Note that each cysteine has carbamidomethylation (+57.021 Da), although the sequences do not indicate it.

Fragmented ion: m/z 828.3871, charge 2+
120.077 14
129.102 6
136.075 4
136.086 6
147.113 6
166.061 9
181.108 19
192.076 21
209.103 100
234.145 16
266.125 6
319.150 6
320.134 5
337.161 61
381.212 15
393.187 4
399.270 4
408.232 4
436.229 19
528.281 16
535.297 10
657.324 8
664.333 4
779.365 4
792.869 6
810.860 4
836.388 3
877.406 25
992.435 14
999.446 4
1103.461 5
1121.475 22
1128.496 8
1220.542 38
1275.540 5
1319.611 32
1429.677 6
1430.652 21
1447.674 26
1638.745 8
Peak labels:
  147.11 y(1)+
  234.15 y(2)+
  381.21 y(3)+
  528.28 y(4)+
  657.32 y(5)+
  877.41 y(7)+
  992.44 y(8)+
  1121.48 y(9)+
  1220.54 y(10)+
  1319.61 y(11)+
  1447.67 y(12)+
  792.87 y(13)++
  209.10 b(2)+
  337.16 b(3)+
  436.23 b(4)+
  535.30 b(5)+
  664.33 b(6)+
  779.37 b(7)+
  836.39 b(8)+
  999.45 b(9)+
  1128.50 b(10)+
  129.10 y(1)-H2O+
  1103.46 y(9)-H2O+
  1430.65 y(12)-NH3+
  319.15 b(3)-H2O+
  320.13 b(3)-NH3+
  181.11 a(2)+
  408.23 a(4)+
  266.13 internal-HQ
  136.08 immonium Y
Sequence: AHQVVEDGYEFFSK (99%)
Modified residues: none
Precursor mass error: -1.9 ppm
Protein: Serine/threonine-protein phosphatase (SMACR_00134, A0A8S8ZSG0)
Protein positions: 247-260
Taxon: Sordaria macrospora

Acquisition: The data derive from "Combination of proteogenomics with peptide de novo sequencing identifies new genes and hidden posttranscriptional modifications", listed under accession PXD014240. Taxon: Sordaria macrospora. Proteins were digested with trypsin.